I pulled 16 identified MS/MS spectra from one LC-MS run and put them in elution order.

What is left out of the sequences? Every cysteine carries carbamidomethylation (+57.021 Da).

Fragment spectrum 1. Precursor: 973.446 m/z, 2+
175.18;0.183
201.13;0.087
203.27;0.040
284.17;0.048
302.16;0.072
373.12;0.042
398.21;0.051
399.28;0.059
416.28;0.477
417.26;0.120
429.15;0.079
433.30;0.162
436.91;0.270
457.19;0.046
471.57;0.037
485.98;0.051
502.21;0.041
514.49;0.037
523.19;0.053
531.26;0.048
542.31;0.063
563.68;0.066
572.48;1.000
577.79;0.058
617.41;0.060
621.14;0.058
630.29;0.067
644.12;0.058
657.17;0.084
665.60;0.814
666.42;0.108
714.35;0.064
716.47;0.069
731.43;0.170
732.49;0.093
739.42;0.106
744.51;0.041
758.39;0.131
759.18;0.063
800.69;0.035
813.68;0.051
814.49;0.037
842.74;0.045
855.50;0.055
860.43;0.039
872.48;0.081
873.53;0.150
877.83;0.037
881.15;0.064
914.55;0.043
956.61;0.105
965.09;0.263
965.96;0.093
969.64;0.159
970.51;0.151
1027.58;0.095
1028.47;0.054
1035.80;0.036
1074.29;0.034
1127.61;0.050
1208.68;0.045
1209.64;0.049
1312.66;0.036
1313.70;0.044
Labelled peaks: {"175.18": "y1 +R", "416.28": "y3 +QI", "531.26": "y4 +D", "716.47": "y6 +AN", "872.48": "y7 +R", "572.48": "y10^2 +VGD", "665.60": "y12^2 +AD", "758.39": "y14^2 +AD", "873.53": "y16^2 +TE", "201.13": "b2 +AE", "302.16": "b3 +T", "502.21": "b5 +EA", "617.41": "b6 +D", "398.21": "y3-H2O", "399.28": "y3-NH3", "855.50": "y7-NH3", "1027.58": "y9-NH3", "1312.66": "y12-NH3", "284.17": "b3-H2O", "417.26": "y3 13C", "1028.47": "y9-NH3 13C"}
Matches:
1) AETEADADVGDRANDQIR - confident
Bond coverage: 11 of 17 | Protein's organism: Mycolicibacterium smegmatis | Observed mass: 1944.877 Da

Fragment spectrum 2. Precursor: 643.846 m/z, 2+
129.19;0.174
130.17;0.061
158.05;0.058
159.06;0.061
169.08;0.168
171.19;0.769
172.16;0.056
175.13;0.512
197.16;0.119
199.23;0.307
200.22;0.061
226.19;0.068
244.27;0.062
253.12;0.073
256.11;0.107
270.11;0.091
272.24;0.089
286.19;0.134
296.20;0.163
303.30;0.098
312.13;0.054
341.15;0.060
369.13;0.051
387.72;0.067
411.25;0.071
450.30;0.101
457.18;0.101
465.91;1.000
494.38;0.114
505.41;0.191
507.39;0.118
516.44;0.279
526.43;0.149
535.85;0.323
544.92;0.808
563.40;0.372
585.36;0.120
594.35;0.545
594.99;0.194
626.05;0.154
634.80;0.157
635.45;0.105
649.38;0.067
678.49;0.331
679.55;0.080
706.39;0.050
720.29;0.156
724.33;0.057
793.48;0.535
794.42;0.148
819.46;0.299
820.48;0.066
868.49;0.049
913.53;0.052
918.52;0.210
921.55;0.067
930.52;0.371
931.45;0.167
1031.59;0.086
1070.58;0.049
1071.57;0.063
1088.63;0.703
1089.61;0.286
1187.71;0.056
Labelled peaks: {"175.13": "y1 +R", "303.30": "y2 +K", "450.30": "y3 +F", "563.40": "y4 +L", "678.49": "y5 +D", "793.48": "y6 +D", "930.52": "y7 +H", "465.91": "y7^2", "1031.59": "y8 +T", "516.44": "y8^2", "1088.63": "y9 +G", "544.92": "y9^2", "1187.71": "y10 +V", "594.35": "y10^2", "199.23": "b2 +VV", "256.11": "b3 +G", "494.38": "b5 +TH", "724.33": "b7 +DD", "158.05": "y1-NH3", "286.19": "y2-NH3", "913.53": "y7-NH3", "507.39": "y8-H2O^2", "1070.58": "y9-H2O", "1071.57": "y9-NH3", "535.85": "y9-H2O^2", "585.36": "y10-H2O^2", "706.39": "b7-H2O", "819.46": "b8-H2O", "171.19": "a2", "634.80": "p-H2O^2", "679.55": "y5 13C", "794.42": "y6 13C", "820.48": "b8-H2O 13C", "931.45": "y7 13C", "1089.61": "y9 13C"}
Matches:
1) VVGTHDDLFKR - confident
Bond coverage: 10 of 10 | Protein's organism: Mycolicibacterium smegmatis | Observed mass: 1285.677 Da

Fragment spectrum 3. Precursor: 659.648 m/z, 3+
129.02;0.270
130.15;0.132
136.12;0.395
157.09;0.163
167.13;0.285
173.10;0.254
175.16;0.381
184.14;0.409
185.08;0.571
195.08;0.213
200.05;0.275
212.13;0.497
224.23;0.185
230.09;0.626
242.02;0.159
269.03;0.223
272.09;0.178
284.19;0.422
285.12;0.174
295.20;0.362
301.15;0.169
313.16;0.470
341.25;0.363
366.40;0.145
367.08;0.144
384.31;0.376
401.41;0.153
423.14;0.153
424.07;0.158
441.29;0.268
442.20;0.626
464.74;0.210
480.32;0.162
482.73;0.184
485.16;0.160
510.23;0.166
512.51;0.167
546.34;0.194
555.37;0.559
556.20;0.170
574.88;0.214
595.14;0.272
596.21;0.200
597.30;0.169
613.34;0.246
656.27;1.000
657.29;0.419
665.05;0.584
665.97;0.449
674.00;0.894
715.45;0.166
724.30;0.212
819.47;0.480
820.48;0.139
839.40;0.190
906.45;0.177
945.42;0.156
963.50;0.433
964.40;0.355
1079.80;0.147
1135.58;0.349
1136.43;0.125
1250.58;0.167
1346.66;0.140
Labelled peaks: {"284.19": "y2 +HK", "341.25": "y3 +G", "442.20": "y4 +T", "555.37": "y5 +L", "656.27": "y6 +T", "819.47": "y7 +Y", "906.45": "y8 +S", "963.50": "y9 +G", "1135.58": "y11 +GD", "1346.66": "y13 +PN", "674.00": "y13^2", "724.30": "y14^2 +T", "129.02": "b2 +AG", "230.09": "b3 +T", "715.45": "y14-H2O^2", "212.13": "b3-H2O", "313.16": "b4-H2O", "613.34": "b7-H2O", "441.29": "b10-H2O^2 or b5-H2O", "945.42": "y9-H2O or y19-NH3^2", "136.12": "immonium Y", "556.20": "y5 13C", "657.29": "y6 13C", "820.48": "y7 13C", "1136.43": "y11 13C"}
Matches:
1) AGTTQATPNGDGSYTLTGHK - confident
Bond coverage: 13 of 19 | Protein's organism: Mycolicibacterium smegmatis | Observed mass: 1975.922 Da

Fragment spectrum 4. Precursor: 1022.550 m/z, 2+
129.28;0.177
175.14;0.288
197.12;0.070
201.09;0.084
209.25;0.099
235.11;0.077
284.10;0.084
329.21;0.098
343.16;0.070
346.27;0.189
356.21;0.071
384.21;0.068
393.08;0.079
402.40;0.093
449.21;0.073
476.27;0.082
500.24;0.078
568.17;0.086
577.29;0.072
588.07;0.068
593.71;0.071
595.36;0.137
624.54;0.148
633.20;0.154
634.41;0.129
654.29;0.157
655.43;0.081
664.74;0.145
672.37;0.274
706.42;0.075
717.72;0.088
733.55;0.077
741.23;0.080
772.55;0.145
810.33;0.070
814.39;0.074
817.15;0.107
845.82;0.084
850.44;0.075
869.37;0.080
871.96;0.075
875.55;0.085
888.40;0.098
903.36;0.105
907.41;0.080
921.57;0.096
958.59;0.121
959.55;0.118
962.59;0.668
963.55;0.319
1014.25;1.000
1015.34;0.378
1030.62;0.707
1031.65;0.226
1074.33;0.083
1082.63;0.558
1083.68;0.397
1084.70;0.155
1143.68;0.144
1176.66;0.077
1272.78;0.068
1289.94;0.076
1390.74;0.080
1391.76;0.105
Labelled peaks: {"175.14": "y1 +R", "346.27": "y3 +NG", "633.20": "y6 +SAE", "875.55": "y8 +LE", "568.17": "y10^2 +FL", "1390.74": "y13 +PGT", "958.59": "y18^2", "384.21": "b4", "654.29": "b6 +NR", "706.42": "b13^2", "329.21": "y3-NH3", "733.55": "b7-H2O", "356.21": "a4", "655.43": "b6 13C"}
Matches:
1) KLAANRPGTFLLESAENGR - confident
Bond coverage: 8 of 18 | Protein's organism: Mycolicibacterium smegmatis | Observed mass: 2043.085 Da

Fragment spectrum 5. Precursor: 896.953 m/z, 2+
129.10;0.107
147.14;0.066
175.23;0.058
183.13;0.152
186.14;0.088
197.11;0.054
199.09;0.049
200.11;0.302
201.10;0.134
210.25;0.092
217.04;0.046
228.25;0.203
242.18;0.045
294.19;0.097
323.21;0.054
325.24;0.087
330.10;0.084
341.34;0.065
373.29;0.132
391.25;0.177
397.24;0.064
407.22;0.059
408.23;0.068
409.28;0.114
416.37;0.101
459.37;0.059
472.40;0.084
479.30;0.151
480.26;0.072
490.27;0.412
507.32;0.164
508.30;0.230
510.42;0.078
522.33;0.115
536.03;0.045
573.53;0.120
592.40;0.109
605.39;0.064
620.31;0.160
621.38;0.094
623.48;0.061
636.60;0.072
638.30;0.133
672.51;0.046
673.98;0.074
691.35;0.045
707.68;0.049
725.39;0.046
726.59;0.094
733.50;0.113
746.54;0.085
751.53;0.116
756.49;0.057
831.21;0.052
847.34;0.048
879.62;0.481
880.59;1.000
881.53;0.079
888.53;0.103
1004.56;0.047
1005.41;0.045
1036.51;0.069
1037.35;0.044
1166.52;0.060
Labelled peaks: {"147.14": "y1 +K", "294.19": "y2 +M(ox)", "479.30": "y4 +GK", "592.40": "y5 +L", "691.35": "y6 +V", "1036.51": "y9 +TDE", "228.25": "b2 +QV", "341.34": "b3 +L", "129.10": "y1-H2O", "210.25": "b2-H2O", "323.21": "b3-H2O", "200.11": "a2", "1037.35": "y9 13C"}
Matches:
1) QVLTDAETDEVLGKM(ox)K - confident
Bond coverage: 8 of 15 | Protein's organism: Mycolicibacterium smegmatis | Observed mass: 1791.891 Da

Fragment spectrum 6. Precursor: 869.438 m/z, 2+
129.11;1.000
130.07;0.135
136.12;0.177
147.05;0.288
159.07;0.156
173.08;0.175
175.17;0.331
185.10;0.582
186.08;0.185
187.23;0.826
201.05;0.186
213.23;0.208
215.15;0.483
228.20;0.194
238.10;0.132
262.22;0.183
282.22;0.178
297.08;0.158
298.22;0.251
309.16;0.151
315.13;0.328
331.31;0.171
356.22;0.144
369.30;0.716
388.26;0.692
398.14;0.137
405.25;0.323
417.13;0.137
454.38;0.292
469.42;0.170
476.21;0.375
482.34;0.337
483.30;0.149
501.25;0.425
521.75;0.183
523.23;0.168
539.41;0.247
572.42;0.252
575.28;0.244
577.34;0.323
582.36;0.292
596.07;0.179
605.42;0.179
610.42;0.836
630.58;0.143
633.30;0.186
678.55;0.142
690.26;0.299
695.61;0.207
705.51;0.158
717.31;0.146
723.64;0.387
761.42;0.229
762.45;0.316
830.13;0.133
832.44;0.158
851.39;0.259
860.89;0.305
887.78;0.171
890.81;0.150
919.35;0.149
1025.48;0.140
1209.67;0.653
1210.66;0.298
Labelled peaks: {"147.05": "y1 +K", "262.22": "y2 +D", "577.34": "y4 +WE", "690.26": "y5 +L", "1025.48": "y8 +ATY", "1209.67": "y10 +PS", "605.42": "y10^2", "762.45": "y13^2 +EGK", "215.15": "b2 +TI", "129.11": "y1-H2O", "187.23": "a2", "860.89": "p-H2O^2", "136.12": "immonium Y", "159.07": "immonium W", "1210.66": "y10 13C"}
Matches:
1) TIEGKPSATYLWEDK - confident
Bond coverage: 7 of 14 | Protein's organism: Mycolicibacterium smegmatis | Observed mass: 1736.861 Da

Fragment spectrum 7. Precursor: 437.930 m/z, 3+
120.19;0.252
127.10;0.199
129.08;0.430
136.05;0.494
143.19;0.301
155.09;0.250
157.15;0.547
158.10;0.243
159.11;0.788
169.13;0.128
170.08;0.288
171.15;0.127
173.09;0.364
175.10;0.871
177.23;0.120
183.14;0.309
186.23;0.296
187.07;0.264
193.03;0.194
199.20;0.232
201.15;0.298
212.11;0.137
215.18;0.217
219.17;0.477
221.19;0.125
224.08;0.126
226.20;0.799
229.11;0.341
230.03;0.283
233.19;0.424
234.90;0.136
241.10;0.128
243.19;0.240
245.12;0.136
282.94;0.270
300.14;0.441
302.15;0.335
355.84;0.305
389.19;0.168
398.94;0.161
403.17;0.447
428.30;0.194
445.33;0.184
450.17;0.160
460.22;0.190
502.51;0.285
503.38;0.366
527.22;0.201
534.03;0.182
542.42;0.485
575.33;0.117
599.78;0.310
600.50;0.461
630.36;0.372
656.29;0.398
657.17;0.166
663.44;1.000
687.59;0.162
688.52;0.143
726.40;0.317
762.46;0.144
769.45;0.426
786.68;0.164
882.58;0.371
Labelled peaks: {"175.10": "y1 +R", "445.33": "y3 +NR", "450.17": "y7^2", "542.42": "y9^2 +AL", "599.78": "y10^2 +D", "229.11": "b2 +ID", "300.14": "b3 +A", "157.15": "y1-H2O", "428.30": "y3-NH3", "527.22": "y4-NH3", "201.15": "a2"}
Matches:
1) IDALLLEVNRR - confident
Bond coverage: 6 of 10 | Protein's organism: Mycolicibacterium smegmatis | Observed mass: 1310.768 Da

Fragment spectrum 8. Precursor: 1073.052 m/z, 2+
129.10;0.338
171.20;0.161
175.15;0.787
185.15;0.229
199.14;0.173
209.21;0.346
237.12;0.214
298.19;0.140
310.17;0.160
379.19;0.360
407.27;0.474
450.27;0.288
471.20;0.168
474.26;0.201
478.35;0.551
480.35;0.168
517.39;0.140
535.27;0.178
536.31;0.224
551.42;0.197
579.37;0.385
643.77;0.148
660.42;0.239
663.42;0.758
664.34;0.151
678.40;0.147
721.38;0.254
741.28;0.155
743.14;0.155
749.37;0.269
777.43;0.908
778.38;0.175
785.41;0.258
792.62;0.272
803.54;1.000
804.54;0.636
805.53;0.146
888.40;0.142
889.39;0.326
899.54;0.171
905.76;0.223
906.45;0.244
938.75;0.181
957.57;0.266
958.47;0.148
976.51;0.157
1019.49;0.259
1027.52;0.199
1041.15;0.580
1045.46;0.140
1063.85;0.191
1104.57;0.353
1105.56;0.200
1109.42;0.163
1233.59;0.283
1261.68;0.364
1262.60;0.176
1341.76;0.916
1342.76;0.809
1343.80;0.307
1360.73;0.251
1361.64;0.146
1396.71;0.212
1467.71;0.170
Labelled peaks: {"175.15": "y1 +R", "663.42": "y5", "976.51": "y8 +AIE", "1104.57": "y10 +GA", "1233.59": "y11 +E", "1396.71": "y12 +Y", "1467.71": "y13 +A", "938.75": "y17^2", "171.20": "b2 +GI", "407.27": "b4 +VH", "478.35": "b5 +A", "579.37": "b6 +T", "678.40": "b7 +V", "749.37": "b8 +A", "888.40": "y7-NH3", "660.42": "b7-H2O", "551.42": "a6", "721.38": "a8", "450.27": "a5 or y3-NH3", "664.34": "y5 13C", "1105.56": "y10 13C"}
Matches:
1) GIVHATVAYEGAAIEPVYER - confident
Bond coverage: 12 of 19 | Protein's organism: Mycolicibacterium smegmatis | Observed mass: 2144.089 Da

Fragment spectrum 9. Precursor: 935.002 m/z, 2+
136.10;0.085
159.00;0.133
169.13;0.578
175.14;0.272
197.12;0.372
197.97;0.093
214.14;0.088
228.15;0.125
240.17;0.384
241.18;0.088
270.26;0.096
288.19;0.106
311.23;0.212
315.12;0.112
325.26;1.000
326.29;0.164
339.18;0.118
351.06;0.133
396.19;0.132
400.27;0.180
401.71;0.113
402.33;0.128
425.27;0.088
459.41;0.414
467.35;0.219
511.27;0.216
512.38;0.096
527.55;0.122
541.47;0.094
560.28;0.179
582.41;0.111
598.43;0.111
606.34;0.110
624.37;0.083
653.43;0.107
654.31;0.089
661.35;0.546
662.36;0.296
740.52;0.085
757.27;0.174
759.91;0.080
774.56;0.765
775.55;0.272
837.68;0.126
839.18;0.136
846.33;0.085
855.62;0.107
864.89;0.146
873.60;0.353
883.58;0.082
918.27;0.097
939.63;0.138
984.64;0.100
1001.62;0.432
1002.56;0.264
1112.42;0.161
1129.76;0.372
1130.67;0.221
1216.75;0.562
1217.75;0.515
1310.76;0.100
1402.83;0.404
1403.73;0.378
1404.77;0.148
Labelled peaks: {"175.14": "y1 +R", "288.19": "y2 +L", "402.33": "y3 +N", "459.41": "y4 +G", "560.28": "y5 +T", "661.35": "y6 +T", "774.56": "y7 +L", "873.60": "y8 +V", "1001.62": "y9 +Q", "1129.76": "y10 +Q", "1216.75": "y11 +S", "1402.83": "y12 +W", "240.17": "b3 +AAP", "339.18": "b4 +V", "467.35": "b5 +Q", "653.43": "b6 +W", "740.52": "b7 +S", "270.26": "y2-H2O", "855.62": "y8-H2O", "984.64": "y9-NH3", "311.23": "a4", "662.36": "y6 13C", "775.55": "y7 13C", "1002.56": "y9 13C", "1130.67": "y10 13C", "1217.75": "y11 13C", "1403.73": "y12 13C"}
Matches:
1) AAPVQWSQQVLTTGNLR - confident
Bond coverage: 14 of 16 | Protein's organism: Mycolicibacterium smegmatis | Observed mass: 1867.989 Da

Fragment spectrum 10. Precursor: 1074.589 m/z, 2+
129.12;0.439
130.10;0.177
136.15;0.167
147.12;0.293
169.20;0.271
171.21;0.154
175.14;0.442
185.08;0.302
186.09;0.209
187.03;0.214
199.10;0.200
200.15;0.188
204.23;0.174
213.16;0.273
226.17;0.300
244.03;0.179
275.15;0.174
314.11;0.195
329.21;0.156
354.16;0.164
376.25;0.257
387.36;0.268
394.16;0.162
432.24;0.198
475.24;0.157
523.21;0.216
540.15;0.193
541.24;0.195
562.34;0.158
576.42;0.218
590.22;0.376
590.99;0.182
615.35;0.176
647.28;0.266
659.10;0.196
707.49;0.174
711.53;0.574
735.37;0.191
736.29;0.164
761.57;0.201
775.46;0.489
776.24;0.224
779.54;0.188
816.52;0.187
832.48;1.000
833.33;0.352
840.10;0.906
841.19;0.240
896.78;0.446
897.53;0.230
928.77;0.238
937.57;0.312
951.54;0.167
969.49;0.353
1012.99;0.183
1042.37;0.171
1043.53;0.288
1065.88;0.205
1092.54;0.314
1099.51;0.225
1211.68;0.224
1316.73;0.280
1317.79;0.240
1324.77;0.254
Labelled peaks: {"147.12": "y1 +K", "204.23": "y2 +G", "275.15": "y3 +A", "376.25": "y4 +T", "735.37": "y7 +PVY", "832.48": "y8 +P", "969.49": "y9 +H", "1211.68": "y11 +LE", "1324.77": "y12 +L", "171.21": "b2 +VA", "711.53": "b8", "937.57": "b10 +LL", "1316.73": "b13 +LEH", "659.10": "b13^2", "707.49": "b14^2 +P", "129.12": "y1-H2O", "951.54": "y9-H2O", "354.16": "a5", "1065.88": "p-H2O^2", "136.15": "immonium Y", "833.33": "y8 13C", "1317.79": "b13 13C"}
Matches:
1) VAGGPDTLLLLEHPPVYTAGK - confident
Bond coverage: 11 of 20 | Protein's organism: Mycolicibacterium smegmatis | Observed mass: 2147.163 Da

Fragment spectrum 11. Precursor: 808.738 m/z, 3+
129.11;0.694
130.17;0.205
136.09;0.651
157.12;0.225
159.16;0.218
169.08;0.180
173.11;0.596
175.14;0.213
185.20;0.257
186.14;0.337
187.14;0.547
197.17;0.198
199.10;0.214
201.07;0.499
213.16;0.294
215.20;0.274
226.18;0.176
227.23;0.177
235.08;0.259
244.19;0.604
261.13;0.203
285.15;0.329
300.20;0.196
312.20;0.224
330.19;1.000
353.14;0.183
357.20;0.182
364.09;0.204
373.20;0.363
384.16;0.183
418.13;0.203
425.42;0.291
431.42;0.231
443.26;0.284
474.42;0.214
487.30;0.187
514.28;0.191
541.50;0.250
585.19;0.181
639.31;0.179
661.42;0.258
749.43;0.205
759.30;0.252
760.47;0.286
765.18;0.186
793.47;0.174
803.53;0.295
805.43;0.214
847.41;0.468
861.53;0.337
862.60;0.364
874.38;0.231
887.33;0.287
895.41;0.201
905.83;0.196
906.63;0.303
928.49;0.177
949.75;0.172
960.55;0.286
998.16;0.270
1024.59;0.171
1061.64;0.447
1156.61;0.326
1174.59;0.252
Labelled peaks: {"244.19": "y2 +PK", "357.20": "y3 +L", "760.47": "y8", "861.53": "y9 +T", "431.42": "y9^2", "1024.59": "y10 +Y", "235.08": "b2 +YA", "364.09": "b3 +E", "1156.61": "b11", "129.11": "y1-H2O", "226.18": "y2-H2O", "227.23": "y2-NH3", "443.26": "b4-H2O", "136.09": "immonium Y"}
Matches:
1) YAEPPPESTAIIMYTSGTTGLPK - probable
Bond coverage: 8 of 22 | Protein's organism: Mycolicibacterium smegmatis | Observed mass: 2423.192 Da

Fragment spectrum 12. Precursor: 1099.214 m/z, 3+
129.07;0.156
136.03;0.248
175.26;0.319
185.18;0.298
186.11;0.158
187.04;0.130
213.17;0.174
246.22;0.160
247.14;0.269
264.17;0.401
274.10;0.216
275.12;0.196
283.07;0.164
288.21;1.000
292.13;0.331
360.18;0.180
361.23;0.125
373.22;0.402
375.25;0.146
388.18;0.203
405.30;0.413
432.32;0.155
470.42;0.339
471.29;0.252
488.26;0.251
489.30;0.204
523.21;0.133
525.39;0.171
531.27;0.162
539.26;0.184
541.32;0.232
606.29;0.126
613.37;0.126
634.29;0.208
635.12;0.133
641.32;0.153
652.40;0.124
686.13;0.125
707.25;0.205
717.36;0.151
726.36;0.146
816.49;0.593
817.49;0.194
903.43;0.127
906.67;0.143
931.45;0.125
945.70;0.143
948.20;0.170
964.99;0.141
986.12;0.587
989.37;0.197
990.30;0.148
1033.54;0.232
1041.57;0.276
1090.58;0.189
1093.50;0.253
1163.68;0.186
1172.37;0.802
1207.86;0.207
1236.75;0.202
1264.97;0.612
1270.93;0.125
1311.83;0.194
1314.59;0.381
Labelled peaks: {"175.26": "y1 +R", "288.21": "y2 +L", "816.49": "y7", "931.45": "y8 +D", "986.12": "y18^2", "1172.37": "y21^2 +PFQ", "1207.86": "y22^2 +A", "1264.97": "y24^2 +GG", "1314.59": "y25^2 +V", "292.13": "b2 +QY", "405.30": "b3 +L", "274.10": "b2-H2O", "488.26": "b4-H2O", "1033.54": "b10-NH3", "264.17": "a2", "1093.50": "p-H2O^3", "136.03": "immonium Y", "817.49": "y7 13C"}
Matches:
1) QYLTYVGGAPFQPAVAHALNHEDGWVADLR - probable
Bond coverage: 11 of 29 | Protein's organism: Mycolicibacterium smegmatis | Observed mass: 3294.620 Da

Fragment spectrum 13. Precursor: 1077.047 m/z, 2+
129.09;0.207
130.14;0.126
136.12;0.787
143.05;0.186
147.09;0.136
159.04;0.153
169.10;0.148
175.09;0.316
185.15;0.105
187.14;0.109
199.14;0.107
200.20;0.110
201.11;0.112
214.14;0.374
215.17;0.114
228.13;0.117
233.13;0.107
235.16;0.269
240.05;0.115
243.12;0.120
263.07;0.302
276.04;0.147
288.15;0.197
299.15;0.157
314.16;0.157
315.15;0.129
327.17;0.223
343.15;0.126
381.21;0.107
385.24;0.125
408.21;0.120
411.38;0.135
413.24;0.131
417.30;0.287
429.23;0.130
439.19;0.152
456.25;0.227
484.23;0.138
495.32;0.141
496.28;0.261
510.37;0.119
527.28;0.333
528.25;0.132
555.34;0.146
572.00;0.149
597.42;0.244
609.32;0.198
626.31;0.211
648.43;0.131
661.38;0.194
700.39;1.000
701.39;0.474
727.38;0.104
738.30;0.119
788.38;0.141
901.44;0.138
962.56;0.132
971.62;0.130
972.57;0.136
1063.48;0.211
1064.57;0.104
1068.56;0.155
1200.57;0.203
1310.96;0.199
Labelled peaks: {"175.09": "y1 +R", "417.30": "y3 +LE", "700.39": "y6 +PAD", "962.56": "y8 +FD", "1063.48": "y9 +T", "1200.57": "y10 +H", "143.05": "b2 +AA", "214.14": "b3 +A", "327.17": "b4 +L", "456.25": "b5 +E", "527.28": "b6 +A", "626.31": "b7 +V", "727.38": "b14^2", "299.15": "a4", "528.25": "b6 13C", "701.39": "y6 13C", "1064.57": "y9 13C"}
Matches:
1) AAALEAVVDLHTFDPADLER - confident
Bond coverage: 12 of 19 | Protein's organism: Mycolicibacterium smegmatis | Observed mass: 2152.079 Da

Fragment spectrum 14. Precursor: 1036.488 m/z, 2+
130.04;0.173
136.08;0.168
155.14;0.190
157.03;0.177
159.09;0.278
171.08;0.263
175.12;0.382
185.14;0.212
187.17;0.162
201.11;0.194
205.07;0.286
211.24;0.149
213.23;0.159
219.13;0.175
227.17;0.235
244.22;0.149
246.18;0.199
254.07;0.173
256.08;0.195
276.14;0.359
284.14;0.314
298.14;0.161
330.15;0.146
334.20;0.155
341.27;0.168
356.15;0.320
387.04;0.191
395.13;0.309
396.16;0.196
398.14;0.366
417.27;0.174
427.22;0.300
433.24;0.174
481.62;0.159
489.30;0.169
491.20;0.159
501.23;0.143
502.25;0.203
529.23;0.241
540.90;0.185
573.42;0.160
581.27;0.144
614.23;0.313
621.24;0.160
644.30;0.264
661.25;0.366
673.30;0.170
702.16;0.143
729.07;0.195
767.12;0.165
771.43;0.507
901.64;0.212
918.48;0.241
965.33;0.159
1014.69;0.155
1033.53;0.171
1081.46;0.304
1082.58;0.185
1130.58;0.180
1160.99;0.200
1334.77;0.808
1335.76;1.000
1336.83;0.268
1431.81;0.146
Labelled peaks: {"175.12": "y1 +R", "246.18": "y2 +A", "489.30": "y4 +WG", "771.43": "y7 +PGQ", "918.48": "y8 +F", "1081.46": "y9 +Y", "1334.77": "y12 +PGV", "205.07": "b2 +GM(ox)", "276.14": "b3 +A", "157.03": "y1-H2O", "395.13": "a4", "581.27": "a6", "136.08": "immonium Y", "159.09": "immonium W", "1082.58": "y9 13C"}
Matches:
1) GM(ox)AFSVEPGVYFPGQWGAR - confident
Bond coverage: 9 of 18 | Protein's organism: Mycolicibacterium smegmatis | Observed mass: 2070.961 Da

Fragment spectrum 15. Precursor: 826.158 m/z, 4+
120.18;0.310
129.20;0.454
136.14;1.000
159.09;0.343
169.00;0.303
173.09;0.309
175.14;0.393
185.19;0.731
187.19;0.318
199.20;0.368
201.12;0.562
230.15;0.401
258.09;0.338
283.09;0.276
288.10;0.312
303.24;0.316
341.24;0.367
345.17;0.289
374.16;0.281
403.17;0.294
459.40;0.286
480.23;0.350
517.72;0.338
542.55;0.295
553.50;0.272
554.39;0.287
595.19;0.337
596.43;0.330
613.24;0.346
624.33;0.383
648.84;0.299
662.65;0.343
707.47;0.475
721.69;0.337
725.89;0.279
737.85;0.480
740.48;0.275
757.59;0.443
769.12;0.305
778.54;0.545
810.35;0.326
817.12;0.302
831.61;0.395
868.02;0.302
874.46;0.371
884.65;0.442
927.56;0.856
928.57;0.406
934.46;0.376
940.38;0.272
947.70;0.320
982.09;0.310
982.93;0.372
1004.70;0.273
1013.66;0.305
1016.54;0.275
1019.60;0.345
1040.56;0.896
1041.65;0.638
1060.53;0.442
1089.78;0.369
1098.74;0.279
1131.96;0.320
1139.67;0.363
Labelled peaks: {"175.14": "y1 +R", "303.24": "y2 +Q", "374.16": "y3 +A", "927.56": "y8", "1040.56": "y9 +L", "1139.67": "y10 +V", "874.46": "y15^2", "740.48": "y20^3", "542.55": "b10^2", "230.15": "a3", "624.33": "b6 or y5", "721.69": "y19^3 or b14^2", "120.18": "immonium F", "136.14": "immonium Y", "928.57": "y8 13C", "1041.65": "y9 13C"}
Matches:
1) GSLNDHLFQAGTEALSEQYTVLTSDLHAQR - probable
Bond coverage: 8 of 29 | Protein's organism: Mycolicibacterium smegmatis | Observed mass: 3300.603 Da

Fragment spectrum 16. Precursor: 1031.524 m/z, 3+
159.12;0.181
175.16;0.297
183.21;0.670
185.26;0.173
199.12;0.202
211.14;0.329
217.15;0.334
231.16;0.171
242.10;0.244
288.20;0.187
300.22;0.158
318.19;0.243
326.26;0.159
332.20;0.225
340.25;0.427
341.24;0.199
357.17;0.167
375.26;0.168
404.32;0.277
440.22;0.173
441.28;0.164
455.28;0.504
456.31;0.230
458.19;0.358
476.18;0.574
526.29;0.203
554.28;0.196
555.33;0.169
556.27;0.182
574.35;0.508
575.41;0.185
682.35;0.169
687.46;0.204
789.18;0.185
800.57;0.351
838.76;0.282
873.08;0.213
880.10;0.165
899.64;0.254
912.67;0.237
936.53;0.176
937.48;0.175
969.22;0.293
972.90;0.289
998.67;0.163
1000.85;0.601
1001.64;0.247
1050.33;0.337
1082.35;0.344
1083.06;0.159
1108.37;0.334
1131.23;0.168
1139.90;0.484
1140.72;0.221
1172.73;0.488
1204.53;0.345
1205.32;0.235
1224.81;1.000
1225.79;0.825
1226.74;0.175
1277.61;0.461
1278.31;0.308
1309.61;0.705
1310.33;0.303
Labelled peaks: {"175.16": "y1 +R", "404.32": "y4 +GAT", "574.35": "y6 +GI", "687.46": "y7 +I", "800.57": "y8 +L", "899.64": "y9 +V", "998.67": "y10 +V", "1224.81": "y12 +PE", "789.18": "y16^2", "838.76": "y17^2 +V", "1082.35": "y22^2", "1139.90": "y23^2 +D", "1204.53": "y24^2 +E", "1309.61": "y26^2 +PL", "375.26": "b4", "476.18": "b5 +T", "242.10": "b3-H2O", "357.17": "b4-H2O", "458.19": "b5-H2O", "575.41": "y6 13C", "1225.79": "y12 13C"}
Matches:
1) GSDDTPLEDVGALM(ox)VASGHPEVVLIGIGATR - confident
Bond coverage: 15 of 30 | Protein's organism: Mycolicibacterium smegmatis | Observed mass: 3091.550 Da

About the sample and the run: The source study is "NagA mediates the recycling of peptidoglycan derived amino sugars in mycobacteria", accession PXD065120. Sample source (organism): Mycolicibacterium smegmatis. Proteins were proteolysed with trypsin. Mass spectrometer used: Orbitrap Fusion. Low-resolution MS/MS; allow 0.5 m/z on fragment masses.